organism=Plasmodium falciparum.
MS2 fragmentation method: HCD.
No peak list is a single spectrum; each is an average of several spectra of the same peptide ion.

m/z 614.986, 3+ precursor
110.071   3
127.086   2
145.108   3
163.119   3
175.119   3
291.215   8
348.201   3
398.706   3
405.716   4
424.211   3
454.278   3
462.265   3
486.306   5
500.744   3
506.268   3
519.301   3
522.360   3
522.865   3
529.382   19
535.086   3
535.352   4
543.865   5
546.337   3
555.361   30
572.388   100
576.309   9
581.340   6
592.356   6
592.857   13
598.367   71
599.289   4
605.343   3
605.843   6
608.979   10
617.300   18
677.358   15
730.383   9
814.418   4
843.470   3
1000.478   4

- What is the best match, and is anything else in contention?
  {"[iTRAQ4plex]-NETQLLGEHTNVSTR": "high, 99%"}

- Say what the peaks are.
  y1	175.119
y4	462.265
y5	576.309
y6	677.358
y7	814.418
y9	1000.478
y9^2	500.744
b4	617.300
b5	730.383
b6	843.470
y7-H2O^2	398.706
b4-H2O	599.289
precursor-H2O^3	608.979
Imm-H	110.071
cleaved tag	145.108

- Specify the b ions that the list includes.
  b4, b5 and b6.

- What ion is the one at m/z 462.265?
  m/z 462.265, ion y4, the last 4 residues (VSTR), charge 1+.